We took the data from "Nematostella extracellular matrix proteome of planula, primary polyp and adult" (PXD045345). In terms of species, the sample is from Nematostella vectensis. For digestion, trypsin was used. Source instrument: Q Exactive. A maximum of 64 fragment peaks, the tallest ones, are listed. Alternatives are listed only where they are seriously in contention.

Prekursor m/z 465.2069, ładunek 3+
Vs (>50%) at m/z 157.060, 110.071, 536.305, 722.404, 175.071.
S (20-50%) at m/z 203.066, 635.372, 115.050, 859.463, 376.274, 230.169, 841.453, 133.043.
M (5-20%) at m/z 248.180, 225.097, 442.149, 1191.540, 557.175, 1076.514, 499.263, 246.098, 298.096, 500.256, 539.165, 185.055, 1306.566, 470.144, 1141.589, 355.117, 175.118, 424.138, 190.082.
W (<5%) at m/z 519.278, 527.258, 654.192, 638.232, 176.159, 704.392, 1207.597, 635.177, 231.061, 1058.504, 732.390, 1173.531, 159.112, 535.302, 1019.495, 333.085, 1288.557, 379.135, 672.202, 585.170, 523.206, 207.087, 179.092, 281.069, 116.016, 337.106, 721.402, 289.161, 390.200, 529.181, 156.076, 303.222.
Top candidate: SDDGC[Carbamidomethyl]HSVC[Carbamidomethyl]K[TMT6plex], high, 99%
PTMs: carbamidomethylation on C5, carbamidomethylation on C9 and a TMT 6/10/11-plex tag on K10; Calculated monoisotopic mass: 1392.5965 Da; Share of listed intensity explained: 69%; Bond coverage: 9 of 9; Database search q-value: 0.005; Protein: Uncharacterized protein (NEMVEDRAFT_v1g207973, A7S7G4); Order not fixed by the main ion series: none
Marked peaks:
- y1, 376.27
- y2, 536.31
- y3, 635.37
- y4, 722.40
- y5, 859.46
- y6, 1019.50
- y7, 1076.51
- y8, 1191.54
- y9, 1306.57
- b2, 203.07
- b6, 672.20
- y2-NH3, 519.28
- y4-H2O, 704.39
- y5-H2O, 841.45
- y7-H2O, 1058.50
- y8-H2O, 1173.53
- y9-H2O, 1288.56
- b2-H2O, 185.06
- b6-H2O, 654.19
- a2, 175.07
- int(HS-H2O), 207.09
- int(HS), 225.10
- int(DD), 231.06
- int(C[Carbamidomethyl]H), 298.10
- int(DGC[Carbamidomethyl]), 333.09
- int(GC[Carbamidomethyl]H), 355.12
- int(GC[Carbamidomethyl]HS), 442.15
- int(DGC[Carbamidomethyl]H), 470.14
- imm(H), 110.07
- imm(C(cam)), 133.04
- tag ion, 230.17